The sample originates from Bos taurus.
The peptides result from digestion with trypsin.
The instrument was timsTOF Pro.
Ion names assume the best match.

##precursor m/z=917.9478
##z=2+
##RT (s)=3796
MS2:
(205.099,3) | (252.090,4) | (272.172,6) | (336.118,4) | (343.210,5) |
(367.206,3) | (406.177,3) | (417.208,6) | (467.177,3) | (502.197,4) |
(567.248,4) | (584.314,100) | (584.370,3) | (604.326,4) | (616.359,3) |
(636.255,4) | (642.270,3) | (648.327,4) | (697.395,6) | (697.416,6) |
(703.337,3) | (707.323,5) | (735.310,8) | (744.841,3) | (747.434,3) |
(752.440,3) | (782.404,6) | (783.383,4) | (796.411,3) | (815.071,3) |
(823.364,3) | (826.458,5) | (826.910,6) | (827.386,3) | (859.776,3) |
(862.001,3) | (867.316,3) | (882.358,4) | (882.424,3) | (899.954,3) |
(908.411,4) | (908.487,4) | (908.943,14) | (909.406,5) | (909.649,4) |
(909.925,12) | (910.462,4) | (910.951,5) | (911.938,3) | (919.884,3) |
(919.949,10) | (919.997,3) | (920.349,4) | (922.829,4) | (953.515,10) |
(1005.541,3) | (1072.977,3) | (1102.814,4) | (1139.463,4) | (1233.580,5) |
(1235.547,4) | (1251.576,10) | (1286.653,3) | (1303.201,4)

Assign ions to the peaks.
m/z 272.17: y2
m/z 336.12: b3
m/z 343.21: y3
m/z 584.31: y6
m/z 697.40: y7
m/z 735.31: b6
m/z 908.94: prec-H2O++
m/z 953.52: y9
m/z 1233.58: b10-H2O
m/z 1251.58: b10
m/z 1286.65: y11

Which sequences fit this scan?
GN[Deamidated]YVNWFQQIPGSAPR (prob. 95%)

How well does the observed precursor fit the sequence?
Since the calculated m/z is 917.9472, the error works out to +0.7 ppm.